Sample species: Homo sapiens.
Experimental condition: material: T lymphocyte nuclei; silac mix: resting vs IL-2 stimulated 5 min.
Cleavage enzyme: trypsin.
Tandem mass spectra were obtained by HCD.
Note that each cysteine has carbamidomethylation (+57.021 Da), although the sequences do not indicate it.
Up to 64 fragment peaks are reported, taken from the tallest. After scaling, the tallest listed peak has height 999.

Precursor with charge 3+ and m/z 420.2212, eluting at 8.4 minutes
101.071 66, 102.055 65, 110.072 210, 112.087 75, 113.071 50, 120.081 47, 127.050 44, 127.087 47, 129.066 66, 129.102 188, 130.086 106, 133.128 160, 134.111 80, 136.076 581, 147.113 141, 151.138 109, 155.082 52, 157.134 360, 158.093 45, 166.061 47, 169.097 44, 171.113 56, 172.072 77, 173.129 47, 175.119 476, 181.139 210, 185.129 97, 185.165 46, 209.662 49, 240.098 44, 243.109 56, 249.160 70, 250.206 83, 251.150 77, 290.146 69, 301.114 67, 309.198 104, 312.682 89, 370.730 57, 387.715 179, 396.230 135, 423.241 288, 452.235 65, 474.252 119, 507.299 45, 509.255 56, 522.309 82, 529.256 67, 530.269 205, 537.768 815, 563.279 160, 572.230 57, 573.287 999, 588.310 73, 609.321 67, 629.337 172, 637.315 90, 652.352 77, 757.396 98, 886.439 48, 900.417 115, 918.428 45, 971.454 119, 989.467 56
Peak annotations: 175.12 y1+ +R, 290.15 y2+ +D, 387.72 y6++, 452.24 y7++ +E, 509.26 y8++ +N, 537.77 y9++ +G, 573.29 y10++ +A, 185.13 b2+ +LA, 158.09 y1-NH3+, 530.27 y4-NH3+, 629.34 y5-NH3+, 757.40 y6-NH3+, 886.44 y7-NH3+, 529.26 y9-NH3++, 157.13 a2+, 129.07 AG internal, 172.07 GN internal, 243.11 AGN internal, 301.11 GNE internal, 101.07 immonium Q, 102.06 immonium E, 112.09 immonium R-NH3
Candidate peptides:
1. LAGNEQVTRDR: firm
Modified residues: none; Chemical formula: C50H87N19O19; Calculated monoisotopic mass: 1257.6426 Da; Explained intensity: 49%; Backbone bonds with an ion: 7 of 10; From protein: Ribosomal RNA processing protein 1 homolog A (RRP1, P56182); Measured neutral mass: 1257.642 Da; Residues whose order the peaks leave open: Q6-R9